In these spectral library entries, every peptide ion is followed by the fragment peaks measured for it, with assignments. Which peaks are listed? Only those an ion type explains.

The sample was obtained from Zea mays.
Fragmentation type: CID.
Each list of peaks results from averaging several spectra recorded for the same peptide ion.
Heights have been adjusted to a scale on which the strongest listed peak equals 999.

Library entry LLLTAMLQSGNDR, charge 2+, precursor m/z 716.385
199.181	77	a2
227.171	125	b2
328.214	44	int. LLT
340.253	108	b3
399.254	105	int. LLTA
423.290	204	b4-H2O
441.301	177	b4
461.203	223	y4
494.326	163	b5-H2O
512.337	142	b5
546.754	105	y10++
548.233	505	y5
603.291	252	y11++
625.362	115	b6-H2O
626.375	77	b6-H2O 13C
643.373	239	b6
659.267	95	y6-NH3
676.295	999	y6
707.369	150	parent-H2O++
707.872	493	parent-NH3++
756.457	140	b7
789.376	949	y7
884.516	222	b8
903.380	120	y8-NH3
920.413	841	y8
991.450	854	y9
1092.491	573	y10
1205.585	486	y11
Conf.: 0.99

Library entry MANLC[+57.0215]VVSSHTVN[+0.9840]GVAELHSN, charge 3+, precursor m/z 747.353
317.123	334	b3
357.142	63	y3
402.208	143	a4
430.206	388	b4
470.228	150	y4
550.245	111	b10++
590.232	151	b5
599.269	154	y5
600.766	108	b11++
601.268	125	b11++ 13C
639.800	127	y12++
641.304	180	b12-H2O++
670.302	163	y6
679.981	199	y19+++
683.315	168	y13++
689.304	133	b6
703.656	96	y20+++
726.830	492	y14++
741.338	198	parent-H2O+++
741.672	355	parent-NH3+++
776.364	384	y15++
788.367	91	b7
825.896	412	y16++
826.398	589	y8
875.391	105	b8
897.404	158	y17-NH3++
905.910	999	y17++
941.419	397	y9
953.949	43	y18-NH3++
1019.472	499	y19++
1040.488	99	y10
1054.995	186	y20++
1141.533	109	y11
1142.535	124	y11 13C
Conf.: 0.99

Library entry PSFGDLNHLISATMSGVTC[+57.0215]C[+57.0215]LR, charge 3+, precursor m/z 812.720
491.235	375	b9++
547.777	776	b10++
591.289	230	b11++
608.244	165	y4
626.799	490	b12++
677.336	622	b13++
709.302	723	y5
731.326	178	b7
734.348	353	b14-NH3++
742.848	349	b14++
743.351	540	b14++ 13C
777.375	305	b15-H2O++
786.363	878	b15++
805.865	181	b16-H2O++
806.368	212	b16-NH3++
806.705	614	parent-H2O+++
807.050	459	parent-NH3+++
808.371	517	y6
864.415	223	b17++
864.919	312	b17++ 13C
865.396	802	y7
868.382	641	b8
906.432	149	b18-NH3++
914.926	142	b18++
952.414	999	y8
1131.486	151	b21++
1170.030	263	y21++
1342.563	308	y12
Conf.: 0.99

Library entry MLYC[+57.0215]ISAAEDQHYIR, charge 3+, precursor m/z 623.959
217.131	322	a2
324.096	590	int. YC[+57.0215]
408.188	245	b3
451.257	487	y3
516.241	347	y8++
551.763	384	y9++
588.314	428	y4
595.273	888	y10++
651.816	676	y11++
716.375	567	y5
731.829	954	y12++
813.361	712	y13++
831.407	999	y6
960.444	594	y7
1031.474	777	y8
1102.515	335	y9
1189.541	919	y10
1302.623	201	y11
Conf.: 0.99

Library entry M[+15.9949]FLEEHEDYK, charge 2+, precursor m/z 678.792
295.104	212	b2
310.169	467	y2
344.189	66	b3-CH4SO
382.126	61	int. HED
408.187	276	b3
425.196	172	y3
509.230	75	a4
531.731	146	y8++
537.228	170	b4
545.192	53	int. HEDY
554.237	194	y4
605.261	105	y9++
638.271	266	a5
646.782	999	parent-CH4SO++
666.268	116	b5
669.776	168	parent-H2O++
670.277	187	parent-H2O++ 13C
691.292	376	y5
802.329	66	y6-H2O
803.327	97	b6
820.335	410	y6
931.364	141	y7-H2O
932.367	153	b7
949.376	785	y7
983.396	193	b8-CH4SO
1044.447	60	y8-H2O
1047.392	464	b8
1062.456	604	y8
1209.528	92	y9
1210.454	78	b9
Conf.: 0.99